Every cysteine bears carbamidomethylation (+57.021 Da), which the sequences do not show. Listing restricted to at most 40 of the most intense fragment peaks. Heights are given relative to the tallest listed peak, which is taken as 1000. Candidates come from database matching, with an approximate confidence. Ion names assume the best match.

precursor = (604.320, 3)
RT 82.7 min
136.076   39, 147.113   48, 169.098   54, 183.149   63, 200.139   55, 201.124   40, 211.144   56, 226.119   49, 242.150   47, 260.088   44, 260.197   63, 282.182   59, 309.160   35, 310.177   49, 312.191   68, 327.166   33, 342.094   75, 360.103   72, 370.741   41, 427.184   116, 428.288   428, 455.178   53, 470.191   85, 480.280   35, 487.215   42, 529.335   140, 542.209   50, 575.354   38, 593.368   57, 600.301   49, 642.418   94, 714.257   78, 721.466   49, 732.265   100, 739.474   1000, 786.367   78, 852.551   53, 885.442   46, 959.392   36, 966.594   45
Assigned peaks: 739.47 [y7], 428.29 [y4], 529.34 [y5], 732.27 [b7], 642.42 [y6], 714.26 [b7-18], 342.09 [b3-18], 360.10 [b3], 312.19 [internal PLT], 183.15 [internal LP-28], 260.20 [y2], 282.18 [internal PAL], 593.37 [internal PLTPAL], 211.14 [internal LP], 169.10 [internal PA], 455.18 [b4-18], 852.55 [y8], 542.21 [b5-18], 721.47 [y7-18], 147.11 [y1], 966.59 [y9], 260.09 [internal SN(+0.98)G], 201.12 [internal IS], 959.39 [b9], 480.28 [internal PLTPA]
Match: EDDISN(+0.98)GLNLPLTPALK (95%)
PTMs: deamidation on N6 | Calculated monoisotopic mass: 1809.9360 Da | Explained intensity: 78% | Cleavages seen: 10 of 16 | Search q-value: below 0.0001 | From protein: Glutamate decarboxylase (SMACR_12755, A0A8S8ZNC3) | Position in protein: 10-26 | Observed mass: 1809.938 Da | Stretches of unproven order: E1-D3, I4-G7, P14-A15

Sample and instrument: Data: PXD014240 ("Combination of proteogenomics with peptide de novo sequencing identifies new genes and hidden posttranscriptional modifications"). The sample comes from Sordaria macrospora. Experimental condition: strain: R19027 (wild type); genotype: wild type; genome: PRJNA391581; material: mycelium; time: 7 days; medium: BMM liquid medium; method: trypsin digestion, pH 8. Protein digestion was performed with trypsin.